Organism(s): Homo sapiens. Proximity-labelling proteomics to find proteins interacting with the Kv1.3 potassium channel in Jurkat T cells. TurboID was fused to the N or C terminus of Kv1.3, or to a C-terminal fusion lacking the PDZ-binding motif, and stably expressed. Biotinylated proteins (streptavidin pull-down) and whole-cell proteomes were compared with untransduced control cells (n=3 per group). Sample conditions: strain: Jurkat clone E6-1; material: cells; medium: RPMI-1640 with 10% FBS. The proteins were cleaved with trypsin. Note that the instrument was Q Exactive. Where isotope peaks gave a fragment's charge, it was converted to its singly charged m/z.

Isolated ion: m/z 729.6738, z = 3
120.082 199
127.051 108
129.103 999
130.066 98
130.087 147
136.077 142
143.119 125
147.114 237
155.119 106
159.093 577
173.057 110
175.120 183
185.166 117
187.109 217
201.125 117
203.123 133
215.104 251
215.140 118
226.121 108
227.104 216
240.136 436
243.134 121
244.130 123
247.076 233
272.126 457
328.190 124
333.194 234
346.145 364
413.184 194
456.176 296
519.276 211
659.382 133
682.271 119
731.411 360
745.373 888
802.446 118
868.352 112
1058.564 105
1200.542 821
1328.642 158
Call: GDVMDVIEKPENDPEWWK [good]
Modified residues: none
Formula: C98H143N23O32S
Precursor error: +0.3 ppm
Explained intensity: 61%
Taxon: Homo sapiens
Measured neutral mass: 2186.000 Da
Ions assigned:
120.082 199 n/a
127.051 108 n/a
129.103 999 y1-H2O
130.066 98 n/a
130.087 147 y1-NH3
136.077 142 n/a
143.119 125 n/a
147.114 237 y1
155.119 106 n/a
159.093 577 Imm-W
173.057 110 b2
175.120 183 n/a
185.166 117 n/a
187.109 217 n/a
201.125 117 n/a
203.123 133 n/a
215.104 251 n/a
215.140 118 n/a
226.121 108 n/a
227.104 216 n/a
240.136 436 n/a
243.134 121 n/a
244.130 123 a3
247.076 233 n/a
272.126 457 b3
328.190 124 int(DVI)
333.194 234 y2
346.145 364 int(DVM)
413.184 194 int(PEW)
456.176 296 int(PEND)
519.276 211 y3
659.382 133 n/a
682.271 119 int(PENDPE)
731.411 360 n/a
745.373 888 y5
802.446 118 n/a
868.352 112 n/a
1058.564 105 n/a
1200.542 821 y9
1328.642 158 y10